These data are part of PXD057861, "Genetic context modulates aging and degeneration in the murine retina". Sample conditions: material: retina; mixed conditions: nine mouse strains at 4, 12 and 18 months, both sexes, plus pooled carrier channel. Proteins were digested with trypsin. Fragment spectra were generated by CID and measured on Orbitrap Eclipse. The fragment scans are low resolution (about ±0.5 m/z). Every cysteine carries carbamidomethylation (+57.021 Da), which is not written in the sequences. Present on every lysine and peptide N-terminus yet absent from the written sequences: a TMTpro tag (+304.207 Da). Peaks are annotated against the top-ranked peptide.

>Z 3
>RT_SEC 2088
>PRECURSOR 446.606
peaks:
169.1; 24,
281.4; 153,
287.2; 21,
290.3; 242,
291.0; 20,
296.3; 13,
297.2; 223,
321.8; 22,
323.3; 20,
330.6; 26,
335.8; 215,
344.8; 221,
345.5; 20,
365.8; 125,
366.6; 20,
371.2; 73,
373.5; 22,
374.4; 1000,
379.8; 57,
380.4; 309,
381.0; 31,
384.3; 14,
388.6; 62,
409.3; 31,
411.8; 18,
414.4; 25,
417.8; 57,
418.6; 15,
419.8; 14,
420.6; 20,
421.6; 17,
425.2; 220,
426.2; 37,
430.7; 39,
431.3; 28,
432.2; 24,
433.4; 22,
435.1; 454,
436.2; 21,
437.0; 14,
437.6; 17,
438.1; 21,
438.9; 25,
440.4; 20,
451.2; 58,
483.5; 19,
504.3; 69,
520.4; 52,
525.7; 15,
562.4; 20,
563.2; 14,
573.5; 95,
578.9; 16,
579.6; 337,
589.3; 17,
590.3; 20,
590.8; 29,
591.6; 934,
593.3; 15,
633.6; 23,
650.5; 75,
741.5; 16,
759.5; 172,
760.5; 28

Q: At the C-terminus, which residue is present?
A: K = lysine.

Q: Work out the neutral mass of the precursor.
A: From (m/z − 1.00728) × 3 we get 1336.796 Da.

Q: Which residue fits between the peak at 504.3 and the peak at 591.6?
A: A gap of 87.3 fits serine (S), residue mass 87.0.

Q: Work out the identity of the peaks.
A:
y2^2+	290.3
b5-18^2+	335.8
b5^2+	344.8
y4^2+	374.4
b6^2+	380.4
y5^2+	417.8
y1	451.2
b3	504.3
y2-17	562.4
b4-18	573.5
y2	579.6
b4	591.6
y3	650.5
b6	759.5
b6 isotope	760.5

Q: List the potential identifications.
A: GAASPAQK [firm, 99%]

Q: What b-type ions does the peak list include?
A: b3, b4, b5 and b6.

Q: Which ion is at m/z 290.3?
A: m/z 290.3 is y2^2+: the last 2 residues (QK), charge 2+.